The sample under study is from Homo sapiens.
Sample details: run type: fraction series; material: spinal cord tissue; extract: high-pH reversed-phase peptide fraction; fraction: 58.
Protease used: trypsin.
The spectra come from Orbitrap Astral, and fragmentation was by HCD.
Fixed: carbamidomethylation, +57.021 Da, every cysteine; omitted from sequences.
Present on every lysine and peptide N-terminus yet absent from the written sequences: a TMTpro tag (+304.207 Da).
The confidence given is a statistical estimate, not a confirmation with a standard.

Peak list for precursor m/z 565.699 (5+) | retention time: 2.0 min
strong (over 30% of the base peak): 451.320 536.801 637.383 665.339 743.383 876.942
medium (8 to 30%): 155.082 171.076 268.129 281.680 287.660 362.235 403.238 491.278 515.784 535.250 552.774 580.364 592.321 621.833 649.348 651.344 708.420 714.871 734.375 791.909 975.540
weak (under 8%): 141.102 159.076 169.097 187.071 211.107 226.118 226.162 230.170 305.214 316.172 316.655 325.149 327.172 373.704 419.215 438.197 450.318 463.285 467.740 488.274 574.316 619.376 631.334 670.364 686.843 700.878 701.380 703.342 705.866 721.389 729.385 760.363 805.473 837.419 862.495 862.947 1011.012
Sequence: GETGPAGRP[Oxidation]GEVGPP[Oxidation]GPP[Oxidation]GPAGEK
Probability: 70%
Other contenders: nothing close
Neutral mass: 2823.459 Da
Peak annotations:
* 451.320 = y1
* 226.162 = y1²⁺
* 580.364 = y2
* 637.383 = y3
* 708.420 = y4
* 805.473 = y5
* 403.238 = y5²⁺
* 862.495 = y6
* 975.540 = y7
* 488.274 = y7²⁺
* 536.801 = y8²⁺
* 621.833 = y10²⁺
* 670.364 = y11²⁺
* 362.235 = b1
* 491.278 = b2
* 592.321 = b3
* 649.348 = b4
* 515.784 = b8²⁺
* 665.339 = b11²⁺
* 714.871 = b12²⁺
* 743.383 = b13²⁺
* 791.909 = b14²⁺
* 876.942 = b16²⁺
* 281.680 = y2-H2O²⁺
* 619.376 = y3-H2O
* 574.316 = b3-H2O
* 631.334 = b4-H2O
* 705.866 = b12-H2O²⁺
* 734.375 = b13-H2O²⁺
* 463.285 = a2
* 141.102 = int. PA-CO
* 155.082 = int. GP
* 159.076 = int. TG
* 169.097 = int. PA
* 171.076 = int. P[Oxidation]G
* 187.071 = int. GE
* 211.107 = int. PP[Oxidation]
* 226.118 = int. GPA
* 268.129 = int. GPP[Oxidation]
* 325.149 = int. GPP[Oxidation]G
* 438.197 = int. P[Oxidation]GPP[Oxidation]G
* 535.250 = int. PP[Oxidation]GPP[Oxidation]G
* 305.214 = tag ion